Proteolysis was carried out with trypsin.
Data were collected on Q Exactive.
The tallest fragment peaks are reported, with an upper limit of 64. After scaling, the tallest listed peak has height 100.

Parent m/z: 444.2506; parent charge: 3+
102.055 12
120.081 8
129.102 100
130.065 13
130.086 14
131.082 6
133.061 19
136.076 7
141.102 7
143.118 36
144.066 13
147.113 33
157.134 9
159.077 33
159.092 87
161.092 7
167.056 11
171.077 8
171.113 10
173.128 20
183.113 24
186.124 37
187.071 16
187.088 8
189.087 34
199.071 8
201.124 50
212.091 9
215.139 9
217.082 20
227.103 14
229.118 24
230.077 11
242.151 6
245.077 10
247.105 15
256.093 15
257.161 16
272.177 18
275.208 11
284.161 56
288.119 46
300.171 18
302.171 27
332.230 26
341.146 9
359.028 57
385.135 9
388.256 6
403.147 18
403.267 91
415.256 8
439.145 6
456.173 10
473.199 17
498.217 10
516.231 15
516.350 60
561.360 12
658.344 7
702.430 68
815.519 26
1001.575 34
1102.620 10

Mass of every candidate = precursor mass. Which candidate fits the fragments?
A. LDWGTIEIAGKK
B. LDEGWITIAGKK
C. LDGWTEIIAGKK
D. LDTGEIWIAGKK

Answer: D

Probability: 0.99
Fragment annotation: Imm-E (102.055) | y1-H2O (129.102) | y1-NH3 (130.086) | int. TG-CO (131.082) | y1 (147.113) | int. TG (159.077) | Imm-W (159.092) | int. GK (186.124) | int. GE (187.071) | int. DT-CO (189.087) | int. DT-H2O (199.071) | a2 (201.124) | int. DT (217.082) | b2 (229.118) | int. IAG (242.151) | int. AGK (257.161) | int. IW-CO (272.177) | y2 (275.208) | int. TGE (288.119) | int. IW (300.171) | a3 (302.171) | y3 (332.230) | int. DTGE (403.147) | y4 (403.267) | b5-H2O (498.217) | b5 (516.231) | y5 (516.350) | y6 (702.430) | y7 (815.519) | y9 (1001.575) | y10 (1102.620)